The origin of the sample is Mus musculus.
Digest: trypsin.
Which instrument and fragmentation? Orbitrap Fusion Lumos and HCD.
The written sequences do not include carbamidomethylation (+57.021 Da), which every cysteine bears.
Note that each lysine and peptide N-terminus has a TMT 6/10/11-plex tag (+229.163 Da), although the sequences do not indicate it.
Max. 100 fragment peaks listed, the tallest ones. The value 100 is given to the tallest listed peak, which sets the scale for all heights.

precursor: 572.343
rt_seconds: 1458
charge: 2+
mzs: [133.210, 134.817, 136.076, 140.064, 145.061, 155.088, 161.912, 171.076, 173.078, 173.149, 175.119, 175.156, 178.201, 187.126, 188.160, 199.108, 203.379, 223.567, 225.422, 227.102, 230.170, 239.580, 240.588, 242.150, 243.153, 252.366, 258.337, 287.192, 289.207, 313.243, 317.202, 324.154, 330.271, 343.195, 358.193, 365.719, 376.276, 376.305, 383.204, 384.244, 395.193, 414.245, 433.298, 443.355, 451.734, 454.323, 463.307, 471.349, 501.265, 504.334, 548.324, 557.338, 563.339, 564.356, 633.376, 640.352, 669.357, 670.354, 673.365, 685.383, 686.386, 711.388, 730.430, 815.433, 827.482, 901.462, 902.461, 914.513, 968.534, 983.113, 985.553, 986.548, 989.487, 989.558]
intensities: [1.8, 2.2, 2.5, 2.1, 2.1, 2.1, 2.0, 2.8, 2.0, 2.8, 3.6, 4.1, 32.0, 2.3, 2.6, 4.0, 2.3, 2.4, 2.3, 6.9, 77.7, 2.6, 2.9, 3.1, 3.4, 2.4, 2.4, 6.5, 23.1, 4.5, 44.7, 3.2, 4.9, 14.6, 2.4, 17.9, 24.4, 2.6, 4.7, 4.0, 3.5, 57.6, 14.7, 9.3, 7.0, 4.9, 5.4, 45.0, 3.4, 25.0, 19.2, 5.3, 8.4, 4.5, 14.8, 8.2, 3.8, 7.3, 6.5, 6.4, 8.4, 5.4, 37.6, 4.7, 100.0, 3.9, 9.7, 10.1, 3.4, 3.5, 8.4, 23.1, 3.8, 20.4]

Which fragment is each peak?
376.276 [y1 +K]; 433.298 [y2 +G]; 504.334 [y3 +A]; 633.376 [y4 +E]; 730.430 [y5 +P]; 365.719 [y5 2+]; 827.482 [y6 +P]; 414.245 [y6 2+]; 317.202 [b1 +S]; 640.352 [b4 +PPE]; 711.388 [b5 +A]; 289.207 [a1]; 563.339 [precursor-H2O 2+]; 199.108 [int PE-CO]; 227.102 [int PE]; 324.154 [int PPE]; 395.193 [int PPEA]; 230.170 [intact tag]

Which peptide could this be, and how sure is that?
SPPEAGK (99%)

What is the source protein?
Protein GPR107 (Gpr107, Q8BUV8), residues 132 to 138.

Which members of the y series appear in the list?
y1, y2, y3, y4, y5 and y6.

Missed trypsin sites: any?
No, none.